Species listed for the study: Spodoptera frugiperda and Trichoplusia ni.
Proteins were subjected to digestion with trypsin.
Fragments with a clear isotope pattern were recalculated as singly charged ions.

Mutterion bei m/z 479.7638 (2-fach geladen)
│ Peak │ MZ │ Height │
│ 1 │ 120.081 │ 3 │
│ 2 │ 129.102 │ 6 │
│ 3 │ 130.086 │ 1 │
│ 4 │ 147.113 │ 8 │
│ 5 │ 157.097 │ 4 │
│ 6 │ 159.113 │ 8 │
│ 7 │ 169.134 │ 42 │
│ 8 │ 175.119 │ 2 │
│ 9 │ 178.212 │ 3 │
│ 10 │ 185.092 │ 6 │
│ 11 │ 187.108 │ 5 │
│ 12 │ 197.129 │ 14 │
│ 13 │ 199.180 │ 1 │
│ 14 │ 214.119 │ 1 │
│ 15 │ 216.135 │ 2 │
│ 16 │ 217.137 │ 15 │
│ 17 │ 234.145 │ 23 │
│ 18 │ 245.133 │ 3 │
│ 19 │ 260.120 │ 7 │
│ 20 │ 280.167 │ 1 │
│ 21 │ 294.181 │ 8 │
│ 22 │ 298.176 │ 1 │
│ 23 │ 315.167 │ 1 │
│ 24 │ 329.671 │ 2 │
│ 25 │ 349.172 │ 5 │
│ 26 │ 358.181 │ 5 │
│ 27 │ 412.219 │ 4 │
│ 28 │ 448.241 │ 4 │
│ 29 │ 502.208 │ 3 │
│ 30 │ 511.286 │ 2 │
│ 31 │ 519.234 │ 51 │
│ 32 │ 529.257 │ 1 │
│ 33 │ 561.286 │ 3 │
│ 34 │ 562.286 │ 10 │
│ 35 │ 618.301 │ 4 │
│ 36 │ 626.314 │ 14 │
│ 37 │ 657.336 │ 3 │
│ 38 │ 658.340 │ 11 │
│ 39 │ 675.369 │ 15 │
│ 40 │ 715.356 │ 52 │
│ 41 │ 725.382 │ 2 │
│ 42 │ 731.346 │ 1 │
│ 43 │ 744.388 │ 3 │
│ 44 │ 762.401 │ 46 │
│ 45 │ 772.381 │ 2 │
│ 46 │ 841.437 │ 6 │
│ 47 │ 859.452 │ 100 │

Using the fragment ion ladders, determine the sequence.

Precursor at m/z 479.7638 and 2+, hence neutral mass 957.513 Da.

y ladder as read from the C-terminus, with water plus a proton (19.018) as the base:
y1 147.113: +128.095 = K
y2 234.145: +87.032 = S
y3 349.172: +115.027 = D
y4 448.241: +99.069 = V
y5 562.286: +114.045 = N
y6 675.369: +113.083 = L/I
y7 762.401: +87.032 = S
y8 859.452: +97.051 = P
What remains between the final y ion and the whole peptide (MH+)? 99.07 = V

b series, N-terminal residue first, counted from a proton (1.007):
b2 197.129: +196.122 = perhaps P + V (order unknown)
b? 511.286: +314.157 = perhaps K + W, or Q + W (order unknown)
b? 725.382: +214.096 = perhaps D + V (order unknown)
Taking water and the last b ion from MH+ leaves 215.13 = perhaps K + S (order unknown)

We match the spectrum to VPSLNVDSK, calculated mass 957.513 Da. The steps do not tell L from I, so the letters chosen there are not shown by the ladders.

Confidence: near certain
Interpreted peaks:
129.102: y1-18
130.086: y1-17
147.113: y1
157.097: int. PS-28
169.134: a2
185.092: int. PS
197.129: b2
214.119: int. NV
216.135: y2-18
234.145: y2
280.167: int. PSL-18
298.176: int. PSL
315.167: int. SLN
329.671: y6-17^2
349.172: y3
412.219: int. PSLN
448.241: y4
511.286: b5
562.286: y5
626.314: int. PSLNVD
658.340: y6-17
675.369: y6
725.382: b7
744.388: y7-18
762.401: y7
841.437: y8-18
859.452: y8